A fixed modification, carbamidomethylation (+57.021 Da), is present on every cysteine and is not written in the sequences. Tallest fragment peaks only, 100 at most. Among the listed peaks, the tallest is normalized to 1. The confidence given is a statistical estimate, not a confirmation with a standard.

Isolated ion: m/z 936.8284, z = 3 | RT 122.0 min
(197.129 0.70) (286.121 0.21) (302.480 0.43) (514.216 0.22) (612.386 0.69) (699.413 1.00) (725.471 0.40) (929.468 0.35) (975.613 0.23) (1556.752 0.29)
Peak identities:
- y(6), 612.386
- y(7), 725.471
- y(9), 975.613
- b(3), 286.121
Match: GMPVLGICNGFQM(+15.99)LVEAHLLPGGLIR - weak, 55%

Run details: Sampled organism(s): Microbacterium sp. Conditions of this sample: strain: HG3. The proteins underwent trypsin digestion. MS/MS acquired on Q Exactive HF.